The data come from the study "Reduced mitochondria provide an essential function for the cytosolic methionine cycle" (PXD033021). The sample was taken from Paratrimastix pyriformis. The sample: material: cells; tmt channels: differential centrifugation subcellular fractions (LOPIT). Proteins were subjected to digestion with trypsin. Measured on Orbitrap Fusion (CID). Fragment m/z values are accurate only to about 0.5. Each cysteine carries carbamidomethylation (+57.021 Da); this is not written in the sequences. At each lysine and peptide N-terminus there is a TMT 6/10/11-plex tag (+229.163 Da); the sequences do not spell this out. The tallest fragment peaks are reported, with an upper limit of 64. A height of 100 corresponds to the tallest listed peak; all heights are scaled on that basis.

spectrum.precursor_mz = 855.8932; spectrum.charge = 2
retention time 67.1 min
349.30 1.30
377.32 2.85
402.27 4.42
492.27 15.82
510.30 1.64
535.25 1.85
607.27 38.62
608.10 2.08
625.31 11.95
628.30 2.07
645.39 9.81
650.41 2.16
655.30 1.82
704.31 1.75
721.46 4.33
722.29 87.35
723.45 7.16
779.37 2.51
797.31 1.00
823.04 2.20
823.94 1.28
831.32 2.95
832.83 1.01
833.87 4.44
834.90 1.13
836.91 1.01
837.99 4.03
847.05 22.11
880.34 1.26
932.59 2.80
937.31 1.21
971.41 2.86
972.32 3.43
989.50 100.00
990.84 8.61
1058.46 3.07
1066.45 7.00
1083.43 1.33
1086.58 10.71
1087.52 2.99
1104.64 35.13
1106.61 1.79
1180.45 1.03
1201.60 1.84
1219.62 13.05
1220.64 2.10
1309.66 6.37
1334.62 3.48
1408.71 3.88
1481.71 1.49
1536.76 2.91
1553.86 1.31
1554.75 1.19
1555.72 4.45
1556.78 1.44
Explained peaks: y3 (402.27); y5 (645.39); y7 (831.32); y8 (932.59); y9 (989.50); y10 (1104.64); y11 (1219.62); y12 (1334.62); b1 (377.32); b2 (492.27); b3 (607.27); b4 (722.29); b5 (779.37); b8 (1066.45); b10 (1309.66); b11 (1408.71); b12 (1536.76); y5-NH3 (628.30); y9-H2O (971.41); y9-NH3 (972.32); y10-H2O (1086.58); parent-H2O^2 (847.05); b3 M+1 (608.10); b4 M+1 (723.45); y11 M+1 (1220.64)
Sequence: FDDN[+0.9840]GTGENEVQR
Assignment confidence: very high
Modified residues: deamidation on N4
Molecular formula: C67[13C]4H108N19[15N]O29
Calculated mass: 1709.7696 Da
Matched intensity: 84%
Bonds covered: 10 of 12
From protein: 26S proteasome regulatory subunit 7 (PAPYR_10543, A0ABQ8U9I3)
Residues: 327-339
Measured neutral mass: 1709.772 Da
Order not shown by the fragments: G7-E8, N9-E10